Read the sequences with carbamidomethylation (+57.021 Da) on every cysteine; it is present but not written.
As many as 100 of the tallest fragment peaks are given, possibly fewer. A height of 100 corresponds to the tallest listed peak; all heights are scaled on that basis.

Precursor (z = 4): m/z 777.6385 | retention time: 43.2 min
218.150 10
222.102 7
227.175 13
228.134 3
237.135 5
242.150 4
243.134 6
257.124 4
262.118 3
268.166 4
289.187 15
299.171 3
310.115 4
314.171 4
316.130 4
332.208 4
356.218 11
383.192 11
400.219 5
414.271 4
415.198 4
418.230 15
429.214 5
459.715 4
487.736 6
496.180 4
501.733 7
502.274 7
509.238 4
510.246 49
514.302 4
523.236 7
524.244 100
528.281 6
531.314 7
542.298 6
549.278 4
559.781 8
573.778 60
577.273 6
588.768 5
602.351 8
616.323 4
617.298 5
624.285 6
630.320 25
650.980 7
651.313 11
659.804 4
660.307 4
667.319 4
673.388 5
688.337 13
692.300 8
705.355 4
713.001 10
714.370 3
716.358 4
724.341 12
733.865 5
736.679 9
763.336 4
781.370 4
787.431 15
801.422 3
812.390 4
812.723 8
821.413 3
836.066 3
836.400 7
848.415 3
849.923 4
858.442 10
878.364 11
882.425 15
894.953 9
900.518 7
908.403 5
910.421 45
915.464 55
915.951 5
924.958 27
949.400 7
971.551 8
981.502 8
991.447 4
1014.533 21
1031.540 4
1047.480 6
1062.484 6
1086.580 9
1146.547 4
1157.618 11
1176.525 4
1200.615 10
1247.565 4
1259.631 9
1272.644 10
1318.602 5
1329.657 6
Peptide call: RFEAYGWHVIPAVDGHDADAINAAIEAAK
Posterior probability: 99%
Could also be: n/a
Elemental formula: C140H207N39O42 | Mass error: -0.4 ppm | Bonds covered: 21 of 28 | Neutral mass: 3106.525 Da
What each peak is:
218.15: y2
228.13: IN internal
237.14: HV internal
243.13: IE internal
257.12: NAA internal
268.17: PAV internal
289.19: y3
299.17: AIN internal
310.12: DGH internal
314.17: AIE internal
383.19: PAVD internal
400.22: y4-18
418.23: y4
524.24: b8^2
531.31: y5
573.78: b9^2
577.27: PAVDGH internal
602.35: y6
630.32: b10^2
650.98: b17^3
651.31: b17^3 13C
667.32: b5
673.39: y7
705.36: y14^2
713.00: b19^3
714.37: b12^2
724.34: b6
733.87: y15^2
736.68: b20^3
787.43: y8
812.39: b22^3
812.72: b22^3 13C
821.41: b14^2
836.07: b23^3
836.40: b23^3 13C
849.92: b15^2
882.43: a7
900.52: y9
910.42: b7
915.95: y19-18^2
924.96: y19^2
971.55: y10
981.50: y20^2
1047.48: b8
1086.58: y11
1146.55: b9
1157.62: y12
1259.63: b10
1272.64: y13
1329.66: y26-17^2
Another precursor seems to contribute: ILEWVGGIADQAQR, 2+, precursor 778.42. Ions: b2 227.18, b3 356.22, y4 502.27, b4 542.30, y5 617.30, y6 688.34, y7 801.42, y8 858.44, y9 915.46, y10 1014.53, y11 1200.62

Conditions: Taxonomy: Aliivibrio salmonicida LFI1238. Sample details: strain: LFI1238; medium: minimal medium with 1% beta-chitin as sole carbon source; time: mid-exponential phase. Proteins were digested with trypsin. The instrument in this experiment was Q Exactive; ions were fragmented by HCD.